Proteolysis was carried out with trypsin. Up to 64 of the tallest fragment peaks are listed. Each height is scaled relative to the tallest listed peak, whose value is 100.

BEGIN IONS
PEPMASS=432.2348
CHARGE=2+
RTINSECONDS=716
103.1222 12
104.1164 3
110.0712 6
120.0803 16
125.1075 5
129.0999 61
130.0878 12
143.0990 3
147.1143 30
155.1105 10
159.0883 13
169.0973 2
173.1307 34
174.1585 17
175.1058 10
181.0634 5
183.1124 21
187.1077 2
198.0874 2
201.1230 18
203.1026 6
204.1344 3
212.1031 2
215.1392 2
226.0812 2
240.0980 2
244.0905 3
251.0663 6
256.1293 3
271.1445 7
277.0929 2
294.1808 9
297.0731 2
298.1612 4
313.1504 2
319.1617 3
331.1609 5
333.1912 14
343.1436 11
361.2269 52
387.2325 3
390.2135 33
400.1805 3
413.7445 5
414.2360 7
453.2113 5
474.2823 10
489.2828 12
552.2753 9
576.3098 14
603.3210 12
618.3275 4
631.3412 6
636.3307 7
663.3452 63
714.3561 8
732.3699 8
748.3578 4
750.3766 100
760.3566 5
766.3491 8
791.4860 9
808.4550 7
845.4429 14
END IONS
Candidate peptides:
1. LSSSVGWK (secure)
Mods: none
Formula: C39H62N10O12
Monoisotopic mass: 862.4549 Da
Mass error: +0.2 ppm
Intensity explained: 47%
Measured neutral mass: 862.455 Da
Order not fixed by the main ion series: none
Peak assignments: y7+ at 750.3766, y6+ at 663.3452, a2+ at 173.1307, y3+ at 390.2135, y1+ at 147.1143, b2-H2O+ at 183.1124, b2+ at 201.1230, y5+ at 576.3098, y2+ at 333.1912, y1-NH3+ at 130.0878, y4+ at 489.2828, y7-H2O+ at 732.3699, internal SSVG at 331.1609, internal SV at 187.1077, internal SV-H2O at 169.0973